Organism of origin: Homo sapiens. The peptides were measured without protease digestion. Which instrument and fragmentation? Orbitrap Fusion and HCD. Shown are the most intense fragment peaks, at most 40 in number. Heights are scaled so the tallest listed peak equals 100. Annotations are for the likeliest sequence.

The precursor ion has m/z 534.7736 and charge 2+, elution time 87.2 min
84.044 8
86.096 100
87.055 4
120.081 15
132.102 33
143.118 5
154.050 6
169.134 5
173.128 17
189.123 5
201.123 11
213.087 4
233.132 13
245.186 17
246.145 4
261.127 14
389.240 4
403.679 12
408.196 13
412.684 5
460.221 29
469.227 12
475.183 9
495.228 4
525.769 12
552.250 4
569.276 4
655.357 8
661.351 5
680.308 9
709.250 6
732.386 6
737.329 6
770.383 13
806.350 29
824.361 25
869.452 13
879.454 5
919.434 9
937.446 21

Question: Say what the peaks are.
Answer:
| m/z | ion |
|---|---|
| 132.102 | y1 +L |
| 245.186 | y2 +L |
| 389.240 | y4 +GS |
| 661.351 | y7 +SGQ |
| 261.127 | b2 +M[Oxidation]L |
| 408.196 | b3 +F |
| 495.228 | b4 +S |
| 552.250 | b5 +G |
| 680.308 | b6 +Q |
| 737.329 | b7 +G |
| 824.361 | b8 +S |
| 937.446 | b9 +L |
| 806.350 | b8-18 |
| 919.434 | b9-18 |
| 233.132 | a2 |
| 525.769 | precursor-18^2 |
| 173.128 | internal SL-28 |
| 201.123 | internal SL |
| 84.044 | Imm-Q-17 |
| 86.096 | Imm-L/I |
| 120.081 | Imm-F |

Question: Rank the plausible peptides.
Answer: M[Oxidation]LFSGQGSLL (0.99)

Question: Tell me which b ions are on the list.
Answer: b2, b3, b4, b5, b6, b7, b8 and b9.

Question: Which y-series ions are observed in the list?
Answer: y1, y2, y4 and y7.

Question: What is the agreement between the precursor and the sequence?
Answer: With a calculated m/z of 534.7733, the error comes to +0.5 ppm.

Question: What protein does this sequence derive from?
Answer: Transmembrane protein 33 (TMEM33, P57088), residues 174 to 183.